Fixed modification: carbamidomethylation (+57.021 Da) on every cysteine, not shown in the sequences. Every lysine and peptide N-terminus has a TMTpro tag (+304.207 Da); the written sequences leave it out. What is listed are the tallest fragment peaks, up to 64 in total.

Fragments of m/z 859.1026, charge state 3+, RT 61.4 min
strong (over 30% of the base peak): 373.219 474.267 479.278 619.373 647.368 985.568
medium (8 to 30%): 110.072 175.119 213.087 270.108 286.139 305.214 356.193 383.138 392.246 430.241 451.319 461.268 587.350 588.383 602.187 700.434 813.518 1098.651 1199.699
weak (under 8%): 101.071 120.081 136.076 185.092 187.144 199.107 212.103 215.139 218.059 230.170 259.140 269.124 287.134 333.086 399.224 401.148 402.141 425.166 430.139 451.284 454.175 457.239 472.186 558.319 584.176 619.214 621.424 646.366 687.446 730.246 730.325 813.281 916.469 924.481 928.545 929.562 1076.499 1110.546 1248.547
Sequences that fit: {"SSPAPDGCGDQTLGDLLLTPTR": "firm"}
Elemental formula: C102[13C]7H180N28[15N]2O39S; Monoisotopic mass: 2574.2920 Da; Explained intensity: 76%; Bond coverage: 16 of 21; Organism: Homo sapiens; Observed mass: 2574.286 Da; Residues the ladder does not order: P3-A4, P5-G7, G9-D10, P20-T21
Peaks accounted for: y1 at 175.119, y3 at 373.219, y4 at 474.267, y5 at 587.350, y6 at 700.434, y7 at 813.518, y8 at 928.545, y9 at 985.568, y10 at 1098.651, y11 at 1199.699, b1 at 392.246, b2 at 479.278, b4 at 647.368, b7 at 916.469, b8 at 1076.499, b10 at 1248.547, y2-NH3 at 259.140, y3-NH3 at 356.193, y4-NH3 at 457.239, b2-H2O at 461.268, b3-H2O at 558.319, a2 at 451.284, a4 at 619.373, internal SP at 185.092, internal TL-CO at 187.144, internal TP at 199.107, internal PD at 213.087, internal TL at 215.139, internal GC at 218.059, internal PDG at 270.108, internal LGD at 286.139, internal DGC at 333.086, internal LGDL at 399.224, internal PDGC at 430.139, internal PDGCGD at 602.187, immonium Q at 101.071, whole tag at 305.214

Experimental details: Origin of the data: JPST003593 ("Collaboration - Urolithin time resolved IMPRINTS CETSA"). The sample comes from Homo sapiens. Proteolytic enzyme: trypsin. Fragment spectra were generated by HCD and measured on Q Exactive.